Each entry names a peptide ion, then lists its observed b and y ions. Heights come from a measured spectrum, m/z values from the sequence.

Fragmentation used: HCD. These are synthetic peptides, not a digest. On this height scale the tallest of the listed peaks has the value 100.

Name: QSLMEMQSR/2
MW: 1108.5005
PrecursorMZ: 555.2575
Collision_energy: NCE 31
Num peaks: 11
175.119 28 y1
216.098 15 b2
262.151 14 y2
329.182 14 b3
390.210 23 y3
447.712 12 y7^2
521.250 71 y4
650.293 100 y5
781.333 79 y6
894.417 64 y7
981.449 27 y8

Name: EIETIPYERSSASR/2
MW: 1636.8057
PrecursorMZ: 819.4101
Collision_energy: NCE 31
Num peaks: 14
175.119 48 y1
243.134 26 b2
372.177 22 b3
473.224 57 b4
507.252 13 y5
526.760 52 y9^2
583.302 22 y10^2
633.826 74 y11^2
663.353 30 y6
698.347 9 y12^2
754.889 100 y13^2
1052.512 57 y9
1131.568 9 b9
1463.701 9 b13

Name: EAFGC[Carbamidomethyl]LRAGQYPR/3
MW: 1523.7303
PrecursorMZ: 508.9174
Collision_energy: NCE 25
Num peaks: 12
201.087 4 b2
272.172 2 y2
424.230 11 y7^2
435.235 3 y3
480.772 24 y8^2
560.788 24 y9^2
563.294 2 y4
589.298 100 y10^2
620.315 2 y5
662.833 49 y11^2
691.352 3 y6
698.351 6 y12^2

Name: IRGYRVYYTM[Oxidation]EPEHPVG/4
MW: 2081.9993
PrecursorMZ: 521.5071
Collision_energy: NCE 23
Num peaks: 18
175.108 7 y2
272.160 12 y3
318.161 36 y6^2
409.219 7 y4
440.557 17 b10^3
454.759 5 b7^2
483.571 17 b11^3
536.290 21 b8^2
538.262 5 y5
586.814 62 b9^2
604.623 12 b14^3
605.279 10 y15^3
635.315 100 y6
636.974 5 b15^3
660.332 76 b10^2
669.996 14 b16^3
724.853 36 b11^2
764.357 17 y7

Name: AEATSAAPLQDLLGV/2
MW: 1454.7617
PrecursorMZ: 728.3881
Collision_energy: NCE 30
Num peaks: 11
118.086 32 y1
175.108 58 y2
201.087 52 b2
272.124 37 b3
288.192 24 y3
373.172 29 b4
531.241 47 b6
602.278 68 b7
854.498 100 y8
1055.500 60 b11
1168.584 26 b12

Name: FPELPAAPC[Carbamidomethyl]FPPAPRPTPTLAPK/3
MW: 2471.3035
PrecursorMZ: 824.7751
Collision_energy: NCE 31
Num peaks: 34
147.113 8 y1
244.166 70 y2
245.128 34 b2
315.203 14 y3
374.171 79 b3
428.287 2 y4
487.255 29 b4
623.369 1 y12^2
626.387 2 y6
655.345 2 b6
671.896 20 y13^2
726.382 8 b7
745.430 6 y14^2
824.488 3 y8
824.919 1 b15^2
825.445 10 y15^2
873.972 78 y16^2
909.490 19 y17^2
945.009 8 y18^2
983.466 2 b9
993.535 100 y19^2
1050.077 8 y20^2
1077.641 5 y10
1114.598 5 y21^2
1115.080 6 b21^2
1130.534 1 b10
1148.679 2 y11
1163.125 1 y22^2
1163.606 1 b22^2
1245.731 9 y12
1342.784 34 y13
1489.853 5 y14
1649.883 2 y15
1746.936 6 y16

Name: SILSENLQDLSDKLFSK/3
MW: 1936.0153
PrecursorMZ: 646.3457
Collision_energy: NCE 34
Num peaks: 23
147.113 12 y1
201.123 100 b2
234.145 32 y2
314.207 9 b3
381.213 24 y3
469.271 3 y8^2
494.297 14 y4
526.785 2 y9^2
590.814 6 y10^2
622.392 16 y5
647.356 10 y11^2
704.378 24 y12^2
737.419 9 y6
768.899 14 y13^2
812.415 44 y14^2
824.451 26 y7
852.446 2 b15^2
868.957 46 y15^2
937.535 17 y8
1052.562 33 y9
1180.621 23 y10
1293.705 8 y11
1407.748 3 y12

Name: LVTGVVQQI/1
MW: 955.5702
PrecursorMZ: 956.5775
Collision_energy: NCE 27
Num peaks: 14
132.102 5 y1
213.160 10 b2
260.160 36 y2
314.207 5 b3
371.229 38 b4
388.219 32 y3
470.297 100 b5
487.287 22 y4
569.366 50 b6
643.377 5 y6
697.424 38 b7
744.425 20 y7
825.483 34 b8
843.493 2 y8